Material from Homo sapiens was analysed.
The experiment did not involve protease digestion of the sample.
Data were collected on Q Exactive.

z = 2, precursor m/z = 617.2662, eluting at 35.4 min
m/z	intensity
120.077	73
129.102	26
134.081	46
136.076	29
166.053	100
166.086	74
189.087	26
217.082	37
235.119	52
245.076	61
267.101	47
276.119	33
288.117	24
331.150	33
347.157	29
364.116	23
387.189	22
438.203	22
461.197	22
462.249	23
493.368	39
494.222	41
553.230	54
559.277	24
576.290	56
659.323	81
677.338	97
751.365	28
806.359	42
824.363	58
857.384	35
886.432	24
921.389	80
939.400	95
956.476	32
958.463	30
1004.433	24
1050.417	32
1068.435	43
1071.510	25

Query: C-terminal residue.
Phenylalanine, i.e. F.

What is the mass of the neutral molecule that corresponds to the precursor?
From (m/z − 1.00728) × 2 we get 1232.518 Da.

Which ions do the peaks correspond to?
y1 166.09, int. DE-CO 217.08, b2 235.12, int. DE 245.08, b3-H2O 331.15, int. TM[+15.9949]D 364.12, b8-H2O^2+ 461.20, b4 462.25, b5 576.29, b6-H2O 659.32, b6 677.34, b7-H2O 806.36, b8-H2O 921.39, b8 939.40, b9 1068.44

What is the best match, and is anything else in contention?
HPNLNTM[+15.9949]DEF
Chance of being right: 99%

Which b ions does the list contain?
b2, b4, b5, b6, b8 and b9.

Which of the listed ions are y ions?
y1.